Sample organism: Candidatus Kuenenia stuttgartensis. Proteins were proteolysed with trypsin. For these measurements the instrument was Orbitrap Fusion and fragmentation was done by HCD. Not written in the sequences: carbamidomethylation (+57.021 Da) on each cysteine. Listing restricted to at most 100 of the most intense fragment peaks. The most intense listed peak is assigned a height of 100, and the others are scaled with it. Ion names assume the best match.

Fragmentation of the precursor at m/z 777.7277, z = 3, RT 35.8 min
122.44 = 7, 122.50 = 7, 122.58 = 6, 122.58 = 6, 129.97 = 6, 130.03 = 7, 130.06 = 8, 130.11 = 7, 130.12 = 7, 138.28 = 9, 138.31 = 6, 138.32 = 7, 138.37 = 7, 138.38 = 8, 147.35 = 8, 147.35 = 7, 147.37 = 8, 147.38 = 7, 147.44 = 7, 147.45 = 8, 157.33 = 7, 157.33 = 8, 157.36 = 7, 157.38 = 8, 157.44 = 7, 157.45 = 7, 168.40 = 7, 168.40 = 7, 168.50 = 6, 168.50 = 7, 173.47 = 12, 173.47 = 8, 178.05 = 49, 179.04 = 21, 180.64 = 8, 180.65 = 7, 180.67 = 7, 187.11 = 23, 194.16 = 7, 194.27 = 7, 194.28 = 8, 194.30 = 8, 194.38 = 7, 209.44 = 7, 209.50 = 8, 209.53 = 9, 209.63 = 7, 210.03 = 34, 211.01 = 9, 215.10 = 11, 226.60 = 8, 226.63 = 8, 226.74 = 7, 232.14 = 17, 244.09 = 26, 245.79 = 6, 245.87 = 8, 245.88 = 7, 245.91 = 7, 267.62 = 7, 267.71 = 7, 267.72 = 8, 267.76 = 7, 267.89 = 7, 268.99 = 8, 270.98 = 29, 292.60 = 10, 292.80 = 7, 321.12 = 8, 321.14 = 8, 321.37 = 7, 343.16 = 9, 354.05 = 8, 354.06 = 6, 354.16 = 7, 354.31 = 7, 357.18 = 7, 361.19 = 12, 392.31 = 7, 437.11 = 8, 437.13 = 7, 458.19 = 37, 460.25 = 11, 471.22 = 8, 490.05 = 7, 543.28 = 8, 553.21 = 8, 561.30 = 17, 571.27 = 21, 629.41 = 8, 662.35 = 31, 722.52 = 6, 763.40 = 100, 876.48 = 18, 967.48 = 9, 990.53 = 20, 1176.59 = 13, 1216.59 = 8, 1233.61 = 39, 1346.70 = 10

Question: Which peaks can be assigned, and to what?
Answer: 763.40 -> y7, 1233.61 -> y12, 458.19 -> b4, 662.35 -> y6, 244.09 -> GGE internal, 187.11 -> a2, 571.27 -> b5, 990.53 -> y9, 876.48 -> y8, 561.30 -> y5, 232.14 -> y2, 1176.59 -> y11, 361.19 -> y3, 460.25 -> y4, 215.10 -> b2, 1346.70 -> y13, 967.48 -> b9-H2O, 343.16 -> b3, 543.28 -> a5, 1216.59 -> y12-NH3, 357.18 -> QDI internal

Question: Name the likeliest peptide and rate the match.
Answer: DVQDIIETAIGGENITTTVEGR
How sure: 0.99
Other contenders: none found

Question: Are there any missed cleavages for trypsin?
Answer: None were missed.

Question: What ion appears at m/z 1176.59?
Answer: At m/z 1176.59 the ion is y11, which denotes the last 11 residues (GENITTTVEGR), charge 1+.